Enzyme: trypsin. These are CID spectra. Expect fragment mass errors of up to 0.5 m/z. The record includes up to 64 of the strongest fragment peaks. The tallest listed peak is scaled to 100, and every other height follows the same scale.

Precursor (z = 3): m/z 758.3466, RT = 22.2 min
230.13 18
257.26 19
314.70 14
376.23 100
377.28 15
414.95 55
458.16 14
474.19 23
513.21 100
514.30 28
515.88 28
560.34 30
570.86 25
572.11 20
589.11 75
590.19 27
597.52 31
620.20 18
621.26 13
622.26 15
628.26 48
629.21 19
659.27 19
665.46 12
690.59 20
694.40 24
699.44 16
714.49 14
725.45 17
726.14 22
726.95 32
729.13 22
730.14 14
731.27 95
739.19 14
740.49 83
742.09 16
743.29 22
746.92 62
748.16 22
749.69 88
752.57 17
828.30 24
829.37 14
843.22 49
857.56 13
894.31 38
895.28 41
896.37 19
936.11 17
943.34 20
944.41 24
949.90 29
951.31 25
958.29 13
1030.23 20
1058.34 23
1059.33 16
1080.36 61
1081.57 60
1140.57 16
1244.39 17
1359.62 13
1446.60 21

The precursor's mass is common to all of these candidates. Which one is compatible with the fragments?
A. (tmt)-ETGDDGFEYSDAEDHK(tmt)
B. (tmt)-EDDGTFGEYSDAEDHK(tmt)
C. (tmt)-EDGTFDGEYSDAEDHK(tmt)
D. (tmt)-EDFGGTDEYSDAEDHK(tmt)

B, which is (tmt)-EDDGTFGEYSDAEDHK(tmt). Matches (b and y ions) = 15 for A, 20 for B, 18 for C and 16 for D.

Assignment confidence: very high, 99%
Interpreted peaks:
257.26,y2++
314.70,y3++
376.23,y1
377.28,y1 isotope
474.19,b2
513.21,y2
514.30,y2 isotope
515.88,y7++
589.11,b3
590.19,b3 isotope
597.52,y8++
622.26,b9++
628.26,y3
629.21,y3 isotope
690.59,y10++
729.13,b5-H2O
739.19,y4-H2O
749.69,b12-H2O++
752.57,parent-H2O+++
828.30,y5
829.37,y5 isotope
843.22,y13++
894.31,b6
943.34,y6
951.31,b7
958.29,y15++
1080.36,b8